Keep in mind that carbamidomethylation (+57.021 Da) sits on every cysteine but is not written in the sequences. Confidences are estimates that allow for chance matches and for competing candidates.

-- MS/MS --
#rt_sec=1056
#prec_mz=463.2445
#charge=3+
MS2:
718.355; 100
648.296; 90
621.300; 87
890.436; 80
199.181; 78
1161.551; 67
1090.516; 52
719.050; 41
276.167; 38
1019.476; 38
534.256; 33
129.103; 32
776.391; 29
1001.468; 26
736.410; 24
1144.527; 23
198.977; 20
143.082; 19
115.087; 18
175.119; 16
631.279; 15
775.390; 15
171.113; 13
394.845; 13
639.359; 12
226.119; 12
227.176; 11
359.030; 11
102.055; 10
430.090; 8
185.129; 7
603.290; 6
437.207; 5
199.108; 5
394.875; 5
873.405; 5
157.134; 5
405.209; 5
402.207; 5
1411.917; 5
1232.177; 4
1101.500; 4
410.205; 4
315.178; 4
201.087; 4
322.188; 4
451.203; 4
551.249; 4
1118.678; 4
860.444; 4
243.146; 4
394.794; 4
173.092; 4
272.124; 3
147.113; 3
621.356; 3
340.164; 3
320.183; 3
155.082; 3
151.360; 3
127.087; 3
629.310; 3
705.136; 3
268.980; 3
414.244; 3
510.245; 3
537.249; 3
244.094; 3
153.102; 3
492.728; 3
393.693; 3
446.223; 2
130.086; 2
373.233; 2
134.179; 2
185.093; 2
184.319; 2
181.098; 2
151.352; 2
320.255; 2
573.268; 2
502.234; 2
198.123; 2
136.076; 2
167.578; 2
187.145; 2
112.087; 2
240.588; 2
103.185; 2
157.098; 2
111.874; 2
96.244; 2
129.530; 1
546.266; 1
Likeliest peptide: IIAAENKNEETR
P(correct): 99%
Molecular formula: C57H98N18O22
Calculated mass: 1386.7103 Da
Mass error: +1.0 ppm
Explained intensity: 56%
Bonds covered: 10 of 11
Protein match: Galactoside ABC transporter permease (mglC, A0A0B7GQ93)
Neutral mass: 1386.712 Da
Order taken from the database: none
Marked peaks:
- 175.119: y1
- 276.167: y2
- 405.209: y3
- 534.256: y4
- 648.296: y5
- 776.391: y6
- 890.436: y7
- 1019.476: y8
- 510.245: y8^2
- 1090.516: y9
- 1161.551: y10
- 227.176: b2
- 873.405: y7-NH3
- 437.207: y7-NH3^2
- 1001.468: y8-H2O
- 537.249: y9-NH3^2
- 1144.527: y10-NH3
- 629.310: y11-NH3^2
- 199.181: a2
- 115.087: int. AA-CO
- 143.082: int. AA
- 157.134: int. IA-CO
- 173.092: int. AE-CO
- 185.129: int. IA
- 201.087: int. AE
- 243.146: int. NK
- 244.094: int. EN
- 272.124: int. AAE
- 102.055: immonium E
- 112.087: immonium R-NH3

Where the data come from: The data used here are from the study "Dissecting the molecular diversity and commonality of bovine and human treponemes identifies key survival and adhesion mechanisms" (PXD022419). Sample details: organism: Treponema phagedenis; material: cell pellet. The protein sample was treated with trypsin for digestion. The spectra were recorded on Q Exactive.